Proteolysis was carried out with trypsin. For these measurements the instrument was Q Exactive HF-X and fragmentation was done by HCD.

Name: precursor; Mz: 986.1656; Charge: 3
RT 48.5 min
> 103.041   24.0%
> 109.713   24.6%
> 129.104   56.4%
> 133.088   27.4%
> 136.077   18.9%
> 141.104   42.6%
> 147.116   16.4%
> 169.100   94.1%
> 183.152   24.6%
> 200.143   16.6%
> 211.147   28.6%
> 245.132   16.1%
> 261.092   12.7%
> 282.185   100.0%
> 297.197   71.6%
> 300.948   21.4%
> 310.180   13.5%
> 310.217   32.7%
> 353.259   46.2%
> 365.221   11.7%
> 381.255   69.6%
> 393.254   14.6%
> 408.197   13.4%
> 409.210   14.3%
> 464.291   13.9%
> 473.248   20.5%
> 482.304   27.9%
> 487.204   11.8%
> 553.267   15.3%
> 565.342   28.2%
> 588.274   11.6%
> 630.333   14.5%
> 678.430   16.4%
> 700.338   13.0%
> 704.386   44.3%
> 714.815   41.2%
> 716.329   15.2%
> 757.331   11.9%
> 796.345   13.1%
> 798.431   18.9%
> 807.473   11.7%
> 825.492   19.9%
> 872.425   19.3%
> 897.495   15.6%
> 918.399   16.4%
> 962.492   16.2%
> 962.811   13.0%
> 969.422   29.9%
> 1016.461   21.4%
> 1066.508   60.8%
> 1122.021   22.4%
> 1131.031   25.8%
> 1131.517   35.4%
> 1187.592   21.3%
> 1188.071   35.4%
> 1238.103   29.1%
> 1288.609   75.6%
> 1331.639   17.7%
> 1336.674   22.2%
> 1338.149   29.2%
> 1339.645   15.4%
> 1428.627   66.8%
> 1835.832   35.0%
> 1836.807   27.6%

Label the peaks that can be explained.
y1-H2O (129.104), imm. Y (136.077), a2 (141.104), y1 (147.116), b2 (169.100), internal PI-CO (183.152), internal AK (200.143), internal PI (211.147), internal PF (245.132), b3 (282.185), internal PAK (297.197), y2 (310.180), internal PIV (310.217), a4 (353.259), b4 (381.255), internal PFY (408.197), b5-H2O (464.291), y3 (473.248), b5 (482.304), b6-H2O (565.342), y4 (588.274), b7-H2O (678.430), internal PAKPFY (704.386), y11^2+ (714.815), y5 (716.329), y12^2+ (796.345), b8-H2O (807.473), b8 (825.492), b18-NH3^2+ (962.492), y7 (1016.461), y17^2+ (1066.508), y18-H2O^2+ (1122.021), y18^2+ (1131.031), y20^2+ (1238.103), y21^2+ (1288.609), y22^2+ (1338.149), y11 (1428.627), y14 (1835.832)

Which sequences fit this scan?
APIVTTIEPAKPFYPAEDYHQDYYK
Reliability: very high, 99%
Not ruled out: n/a